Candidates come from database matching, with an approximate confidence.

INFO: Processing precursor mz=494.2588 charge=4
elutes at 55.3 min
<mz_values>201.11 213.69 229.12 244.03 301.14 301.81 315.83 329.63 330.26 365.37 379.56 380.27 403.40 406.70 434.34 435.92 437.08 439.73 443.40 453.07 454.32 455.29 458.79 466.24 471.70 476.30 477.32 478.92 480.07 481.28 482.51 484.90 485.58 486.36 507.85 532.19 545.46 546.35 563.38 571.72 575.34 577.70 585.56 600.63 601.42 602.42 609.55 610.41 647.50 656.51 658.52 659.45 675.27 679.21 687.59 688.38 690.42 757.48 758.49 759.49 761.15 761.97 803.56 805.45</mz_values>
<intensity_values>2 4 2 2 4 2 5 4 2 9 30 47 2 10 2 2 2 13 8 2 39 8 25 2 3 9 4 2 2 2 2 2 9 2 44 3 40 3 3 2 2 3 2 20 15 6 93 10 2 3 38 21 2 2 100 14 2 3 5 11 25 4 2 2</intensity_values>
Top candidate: KDPIFGVQFHPESIMTK, 99%
Formula: C91H140N22O25S; Monoisotopic mass: 1973.0081 Da; Intensity explained: 70%; Bonds covered: 6 of 16; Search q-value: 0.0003; Order not fixed by the main ion series: K1-I4, F9-H10, P11-K17
What each peak is:
379.56 → b7++ or y3
403.40 → y7++
406.70 → y10+++
439.73 → y11+++
443.40 → b8++
454.32 → b4
455.29 → b4 isotope
458.79 → y12+++
507.85 → y13+++ or b9-H2O++
545.46 → y9++
600.63 → y10-H2O++
609.55 → y10++
658.52 → b6
659.45 → b6 isotope
687.59 → y12++
757.48 → b7
761.15 → y13++
805.45 → y7

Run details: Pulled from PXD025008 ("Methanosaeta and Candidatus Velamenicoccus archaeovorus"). The sample: run type: fraction series; organism: Methanosaeta and Candidatus Velamenicoccus archaeovorus (enrichment culture); material: cells; medium: methanogenic medium with limonene as carbon source; fraction: gel slice 10. Proteolysis was carried out with trypsin. The mass spectrometer used was LTQ Orbitrap Velos, with CID as the fragmentation method. Expect fragment mass errors of up to 0.5 m/z.